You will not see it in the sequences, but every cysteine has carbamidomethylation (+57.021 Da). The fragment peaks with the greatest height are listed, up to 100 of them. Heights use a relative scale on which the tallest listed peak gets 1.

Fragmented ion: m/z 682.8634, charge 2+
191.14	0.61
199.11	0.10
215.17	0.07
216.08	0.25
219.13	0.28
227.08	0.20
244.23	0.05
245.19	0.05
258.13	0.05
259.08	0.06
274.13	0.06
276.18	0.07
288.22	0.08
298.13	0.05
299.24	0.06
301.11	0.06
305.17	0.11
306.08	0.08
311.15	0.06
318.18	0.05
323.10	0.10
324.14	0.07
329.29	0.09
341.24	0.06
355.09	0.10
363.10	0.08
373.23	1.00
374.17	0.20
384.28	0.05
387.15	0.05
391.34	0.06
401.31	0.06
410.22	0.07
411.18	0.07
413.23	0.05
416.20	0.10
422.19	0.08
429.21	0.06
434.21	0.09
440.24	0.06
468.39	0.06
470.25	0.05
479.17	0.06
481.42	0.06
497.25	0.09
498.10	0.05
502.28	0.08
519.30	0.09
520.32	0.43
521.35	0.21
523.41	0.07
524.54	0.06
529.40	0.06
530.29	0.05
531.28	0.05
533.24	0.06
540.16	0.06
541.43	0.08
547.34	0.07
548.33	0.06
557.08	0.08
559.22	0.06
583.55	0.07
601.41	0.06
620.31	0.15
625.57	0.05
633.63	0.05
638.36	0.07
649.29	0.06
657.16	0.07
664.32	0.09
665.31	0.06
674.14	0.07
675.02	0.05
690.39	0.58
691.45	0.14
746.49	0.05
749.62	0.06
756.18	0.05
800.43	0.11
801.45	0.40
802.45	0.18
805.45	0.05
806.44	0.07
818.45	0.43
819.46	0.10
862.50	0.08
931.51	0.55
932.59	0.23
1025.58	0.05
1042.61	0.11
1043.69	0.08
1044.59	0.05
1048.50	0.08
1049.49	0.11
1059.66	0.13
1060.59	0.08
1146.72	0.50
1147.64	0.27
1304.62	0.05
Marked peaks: 373.23 -> y3 | 191.14 -> a2 | 690.39 -> y6 | 931.51 -> y8 | 1146.72 -> y10 | 520.32 -> y4 | 818.45 -> y7 | 801.45 -> y7-17 | 219.13 -> b2 | 1147.64 -> y10 M+1 | 932.59 -> y8 M+1 | 374.17 -> y3 M+1 | 802.45 -> y7-17 M+1 | 691.45 -> y6 M+1 | 1059.66 -> y9 | 1042.61 -> y9-17 | 800.43 -> y7-18 | 819.46 -> y7 M+1 | 416.20 -> b4-18 | 519.30 -> a5 | 434.21 -> b4 | 288.22 -> b3-18 | 1060.59 -> y9 M+1 | 502.28 -> y4-18 | 1043.69 -> y9-17 M+1 | 276.18 -> y2 | 547.34 -> b5 | 529.40 -> b5-18 | 258.13 -> y2-18
Rank 1: AFSQIQGLFPEK
Confidence: 99%
Calculated monoisotopic mass: 1363.7136 Da
Precursor error: -1.0 ppm
Matched intensity: 58%
Backbone bonds with an ion: 8 of 11
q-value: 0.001
Stretches of unproven order: A1-F2, G7-L8, E11-K12

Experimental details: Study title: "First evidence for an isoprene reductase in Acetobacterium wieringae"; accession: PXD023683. Experimental condition: organism: enrichment culture (Acetobacterium wieringae and Comamonas sp.); material: cells; medium: H2/bicarbonate minimal medium; treatment: isoprene; time: 10 days. Enzymatic digestion was performed using trypsin. Fragmentation: HCD; instrument: Orbitrap Fusion Lumos. Fragment m/z values are accurate only to about 0.5.